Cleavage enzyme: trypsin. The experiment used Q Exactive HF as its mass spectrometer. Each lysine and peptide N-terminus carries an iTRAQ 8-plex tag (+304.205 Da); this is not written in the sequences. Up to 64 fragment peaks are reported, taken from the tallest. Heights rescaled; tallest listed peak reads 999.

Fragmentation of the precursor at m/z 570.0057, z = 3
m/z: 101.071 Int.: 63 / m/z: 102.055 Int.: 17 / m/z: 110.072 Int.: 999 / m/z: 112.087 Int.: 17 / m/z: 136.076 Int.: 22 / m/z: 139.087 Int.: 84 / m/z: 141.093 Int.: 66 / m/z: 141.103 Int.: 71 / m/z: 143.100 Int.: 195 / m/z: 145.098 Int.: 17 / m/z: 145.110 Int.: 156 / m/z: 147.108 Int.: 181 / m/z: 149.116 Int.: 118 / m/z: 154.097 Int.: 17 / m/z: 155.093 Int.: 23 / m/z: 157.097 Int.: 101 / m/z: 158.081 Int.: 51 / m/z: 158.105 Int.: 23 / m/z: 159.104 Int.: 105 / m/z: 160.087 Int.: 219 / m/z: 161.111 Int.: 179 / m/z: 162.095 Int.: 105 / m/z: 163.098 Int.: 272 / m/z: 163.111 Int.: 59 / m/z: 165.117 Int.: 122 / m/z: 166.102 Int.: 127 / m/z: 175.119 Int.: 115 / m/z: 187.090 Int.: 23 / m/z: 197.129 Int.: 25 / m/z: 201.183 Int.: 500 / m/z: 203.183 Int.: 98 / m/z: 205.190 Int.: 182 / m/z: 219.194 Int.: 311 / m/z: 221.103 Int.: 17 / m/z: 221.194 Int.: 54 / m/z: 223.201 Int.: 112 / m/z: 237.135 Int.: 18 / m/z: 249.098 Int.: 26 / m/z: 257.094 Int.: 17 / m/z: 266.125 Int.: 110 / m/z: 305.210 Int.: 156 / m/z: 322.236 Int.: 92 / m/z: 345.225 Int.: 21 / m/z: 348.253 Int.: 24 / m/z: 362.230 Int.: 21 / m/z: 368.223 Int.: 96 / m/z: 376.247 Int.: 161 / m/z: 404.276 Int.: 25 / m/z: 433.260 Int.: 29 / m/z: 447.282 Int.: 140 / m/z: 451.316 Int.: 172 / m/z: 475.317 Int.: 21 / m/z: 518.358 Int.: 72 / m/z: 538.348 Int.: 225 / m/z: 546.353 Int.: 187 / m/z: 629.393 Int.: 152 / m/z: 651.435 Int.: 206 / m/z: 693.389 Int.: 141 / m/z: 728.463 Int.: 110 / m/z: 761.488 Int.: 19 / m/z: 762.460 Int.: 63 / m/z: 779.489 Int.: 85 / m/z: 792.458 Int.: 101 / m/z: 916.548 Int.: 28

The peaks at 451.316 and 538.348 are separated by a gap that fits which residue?
The gap is 87.032, which matches serine (S), residue mass 87.032.

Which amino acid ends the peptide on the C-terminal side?
The residue is lysine (K).

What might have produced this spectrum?
AAVM(+15.99)VHQLSK
Probability correct: 99%
Other possibilities: n/a

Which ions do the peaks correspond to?
110.072  imm H
538.348  y2
651.435  y3
546.353  b3
451.316  y1
376.247  b1
305.210  cleaved tag
629.393  b4-CH4SO
693.389  b4
447.282  b2
728.463  b5-CH4SO
792.458  b5
779.489  y4
518.358  a3
101.071  imm Q
762.460  y4-NH3
916.548  y5
348.253  a1

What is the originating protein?
Catenin (cadherin-associated protein), beta 1 (A0A3Q1EX97), residues 171 to 180 (other genes whose proteins hold it: 3).

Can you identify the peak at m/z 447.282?
mz=447.282; ion=b2; description=the first 2 residues (AA), charge 1+

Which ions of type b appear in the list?
b1, b2, b3, b4 and b5.